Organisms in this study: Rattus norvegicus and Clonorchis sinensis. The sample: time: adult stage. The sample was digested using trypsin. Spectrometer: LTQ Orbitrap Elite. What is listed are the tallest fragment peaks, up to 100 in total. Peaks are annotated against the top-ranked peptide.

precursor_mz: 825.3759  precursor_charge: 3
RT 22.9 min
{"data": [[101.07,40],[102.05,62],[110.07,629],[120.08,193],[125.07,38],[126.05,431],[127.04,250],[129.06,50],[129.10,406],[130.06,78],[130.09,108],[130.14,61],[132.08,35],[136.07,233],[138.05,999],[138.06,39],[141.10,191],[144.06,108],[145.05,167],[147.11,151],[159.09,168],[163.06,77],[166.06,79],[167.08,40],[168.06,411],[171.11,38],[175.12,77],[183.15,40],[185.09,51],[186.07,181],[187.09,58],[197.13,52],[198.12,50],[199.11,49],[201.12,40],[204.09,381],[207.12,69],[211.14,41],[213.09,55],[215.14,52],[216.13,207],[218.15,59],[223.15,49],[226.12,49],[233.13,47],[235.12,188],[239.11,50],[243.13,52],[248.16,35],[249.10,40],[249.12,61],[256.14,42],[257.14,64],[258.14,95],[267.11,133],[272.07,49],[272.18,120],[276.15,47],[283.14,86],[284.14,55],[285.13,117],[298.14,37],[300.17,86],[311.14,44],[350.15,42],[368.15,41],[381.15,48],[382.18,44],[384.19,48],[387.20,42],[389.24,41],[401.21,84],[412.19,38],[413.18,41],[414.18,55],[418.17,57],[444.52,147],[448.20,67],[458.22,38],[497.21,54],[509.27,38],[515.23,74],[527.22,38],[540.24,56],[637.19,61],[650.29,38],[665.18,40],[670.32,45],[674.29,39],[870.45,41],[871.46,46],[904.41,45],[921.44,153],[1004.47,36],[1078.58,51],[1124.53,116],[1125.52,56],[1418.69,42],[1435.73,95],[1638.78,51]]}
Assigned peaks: none
Suggested sequence: not identified
Observed mass: 2473.106 Da